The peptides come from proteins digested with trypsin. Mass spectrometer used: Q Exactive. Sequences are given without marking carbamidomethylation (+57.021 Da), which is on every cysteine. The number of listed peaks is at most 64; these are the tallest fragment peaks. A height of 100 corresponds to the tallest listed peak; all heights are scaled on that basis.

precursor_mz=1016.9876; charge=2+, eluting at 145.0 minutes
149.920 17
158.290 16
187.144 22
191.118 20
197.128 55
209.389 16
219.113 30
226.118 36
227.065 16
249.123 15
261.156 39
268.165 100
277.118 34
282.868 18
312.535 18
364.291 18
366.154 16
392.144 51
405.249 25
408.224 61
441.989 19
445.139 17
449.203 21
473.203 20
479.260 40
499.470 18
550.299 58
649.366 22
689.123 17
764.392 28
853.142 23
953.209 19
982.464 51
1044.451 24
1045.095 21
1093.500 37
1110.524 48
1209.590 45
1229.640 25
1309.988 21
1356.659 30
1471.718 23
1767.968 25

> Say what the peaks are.
| m/z | ion |
|---|---|
| 261.16 | y_2 |
| 408.22 | y_3 |
| 479.26 | y_4 |
| 550.30 | y_5 |
| 649.37 | y_6 |
| 764.39 | y_7 |
| 982.46 | y_9 |
| 1110.52 | y_10 |
| 1209.59 | y_11 |
| 1356.66 | y_12 |
| 1093.50 | y_10-NH3 |
| 197.13 | b_2-H2O |
| 268.17 | b_3-H2O |
| 187.14 | a_2 |
| 191.12 | int. AF-CO |
| 219.11 | int. AF |
| 249.12 | int. FE-CO |
| 277.12 | int. FE |
| 392.14 | int. FED |
| 449.20 | int. TAFE |

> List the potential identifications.
1) ITAFEDFVQSMDVAAFNK (secure, 99%)